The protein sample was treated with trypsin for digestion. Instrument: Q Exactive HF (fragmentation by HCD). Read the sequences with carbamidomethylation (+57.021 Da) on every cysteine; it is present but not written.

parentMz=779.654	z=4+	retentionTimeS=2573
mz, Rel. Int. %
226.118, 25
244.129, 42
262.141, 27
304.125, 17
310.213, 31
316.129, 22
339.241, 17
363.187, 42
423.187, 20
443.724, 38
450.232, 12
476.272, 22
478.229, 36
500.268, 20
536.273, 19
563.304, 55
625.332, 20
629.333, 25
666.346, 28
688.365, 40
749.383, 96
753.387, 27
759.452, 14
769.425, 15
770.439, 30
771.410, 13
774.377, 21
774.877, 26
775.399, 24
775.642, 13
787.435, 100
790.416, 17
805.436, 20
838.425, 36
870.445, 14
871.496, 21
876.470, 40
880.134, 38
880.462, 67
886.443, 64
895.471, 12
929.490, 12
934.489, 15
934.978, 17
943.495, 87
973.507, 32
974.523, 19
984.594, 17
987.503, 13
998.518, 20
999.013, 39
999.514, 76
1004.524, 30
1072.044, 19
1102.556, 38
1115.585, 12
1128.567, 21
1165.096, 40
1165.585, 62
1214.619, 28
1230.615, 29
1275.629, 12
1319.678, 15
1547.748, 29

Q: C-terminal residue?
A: It is lysine (K).

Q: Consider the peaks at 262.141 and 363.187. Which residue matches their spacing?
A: The interval measures 101.046 and matches threonine (T), residue mass 101.048.

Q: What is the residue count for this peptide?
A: The peptide has 26 residues.

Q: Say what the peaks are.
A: 262.141 (y2 +DK), 363.187 (y3 +T), 476.272 (y4 +I), 563.304 (y5 +S), 749.383 (y6 +W), 886.443 (y7 +H), 443.724 (y7^2), 500.268 (y8^2 +L), 1128.567 (y9 +E), 1275.629 (y10 +F), 1547.748 (y13 +GNT), 774.377 (y13^2), 838.425 (y14^2 +K), 943.495 (y16^2 +PL), 629.333 (y16^3), 1072.044 (y18^2 +EQ), 1214.619 (y20^2 +VW), 1319.678 (y22^2 +PL), 880.134 (y22^3), 244.129 (b2 +KD), 478.229 (b4 +SF), 688.365 (b6 +PL), 787.435 (b7 +V), 973.507 (b8 +W), 1102.556 (b9 +E), 1230.615 (b10 +Q), 1115.585 (b19^2), 934.489 (y16-H2O^2), 934.978 (y16-NH3^2), 998.518 (y17-H2O^2), 999.013 (y17-NH3^2), 226.118 (b2-H2O), 769.425 (b7-H2O), 450.232 (a4), 775.399 (parent-NH3^4), 310.213 (internal-PLV), 316.129 (internal-WE), 339.241 (internal-PLK), 625.332 (internal-PLVWE), 774.877 (y13^2 iso1), 880.462 (y22^3 iso1), 999.514 (y17-NH3^2 iso1)

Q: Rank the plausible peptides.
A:
- KDSFPLVWEQPLKGNTFELHWSITDK: high, 99%